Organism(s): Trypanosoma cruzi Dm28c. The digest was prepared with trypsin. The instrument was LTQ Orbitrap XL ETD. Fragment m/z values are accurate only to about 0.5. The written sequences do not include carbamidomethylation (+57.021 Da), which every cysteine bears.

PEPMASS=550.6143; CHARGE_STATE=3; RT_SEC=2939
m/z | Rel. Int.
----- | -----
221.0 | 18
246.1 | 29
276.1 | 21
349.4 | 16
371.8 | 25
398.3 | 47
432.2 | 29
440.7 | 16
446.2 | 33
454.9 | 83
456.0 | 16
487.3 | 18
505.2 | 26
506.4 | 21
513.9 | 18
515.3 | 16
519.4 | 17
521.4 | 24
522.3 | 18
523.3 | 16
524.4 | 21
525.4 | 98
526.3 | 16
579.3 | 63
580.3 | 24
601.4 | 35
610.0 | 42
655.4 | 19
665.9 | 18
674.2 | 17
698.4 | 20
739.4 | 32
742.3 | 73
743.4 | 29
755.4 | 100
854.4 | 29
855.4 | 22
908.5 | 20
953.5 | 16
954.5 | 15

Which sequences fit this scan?
1) TDRLDPPLYFQER (prob. 99%)

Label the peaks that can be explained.
525.4	y8^2
454.9	b8^2
742.3	y5
579.3	y4
398.3	b7^2
610.0	b10^2
601.4	b5
743.4	y5+i
432.2	y3
371.8	y5^2
580.3	y4+i
698.4	b6
908.5	b8
674.2	b11^2

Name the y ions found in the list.
y3, y4, y5 and y8.

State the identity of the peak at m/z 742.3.
The peak at m/z 742.3 belongs to y5, i.e. the last 5 residues (YFQER), charge 1+.

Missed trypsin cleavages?
Total missed: 1 (after R3).

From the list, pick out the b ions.
b5, b6, b7, b8, b10 and b11.